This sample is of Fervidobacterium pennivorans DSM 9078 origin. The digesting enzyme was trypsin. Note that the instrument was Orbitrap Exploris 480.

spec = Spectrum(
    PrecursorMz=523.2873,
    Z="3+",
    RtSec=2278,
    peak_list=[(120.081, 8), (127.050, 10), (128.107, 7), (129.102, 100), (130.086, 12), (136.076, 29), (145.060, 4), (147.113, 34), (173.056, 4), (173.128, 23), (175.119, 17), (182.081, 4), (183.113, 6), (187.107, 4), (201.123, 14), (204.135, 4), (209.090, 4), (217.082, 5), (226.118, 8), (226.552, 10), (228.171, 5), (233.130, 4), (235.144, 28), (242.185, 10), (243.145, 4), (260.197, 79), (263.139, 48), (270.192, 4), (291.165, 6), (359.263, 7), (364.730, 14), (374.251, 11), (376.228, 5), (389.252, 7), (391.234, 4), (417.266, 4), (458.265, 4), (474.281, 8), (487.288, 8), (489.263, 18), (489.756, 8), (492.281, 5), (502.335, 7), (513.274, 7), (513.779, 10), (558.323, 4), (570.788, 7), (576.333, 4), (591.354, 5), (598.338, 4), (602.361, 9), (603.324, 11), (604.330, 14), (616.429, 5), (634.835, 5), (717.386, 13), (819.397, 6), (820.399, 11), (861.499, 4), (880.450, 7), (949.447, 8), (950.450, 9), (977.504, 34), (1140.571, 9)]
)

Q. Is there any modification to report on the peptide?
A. Yes. Modification list: deamidation on N10.

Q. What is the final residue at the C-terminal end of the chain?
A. R = arginine.

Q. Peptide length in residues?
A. 13 residues.

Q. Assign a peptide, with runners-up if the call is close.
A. VTVKYPYDLN(deam)KAR [0.98]

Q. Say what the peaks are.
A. 136.076 [immonium Y] | 173.128 [a2] | 175.119 [y1] | 183.113 [b2-H2O] | 201.123 [b2] | 374.251 [y3] | 391.234 [internal VKY] | 492.281 [internal TVKY] | 570.788 [y9^2+] | 591.354 [b5] | 602.361 [y5] | 634.835 [y10^2+] | 717.386 [y6] | 880.450 [y7] | 977.504 [y8] | 1140.571 [y9]

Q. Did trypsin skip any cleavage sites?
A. Cleavage was missed after K4 and K11, for a total of 2.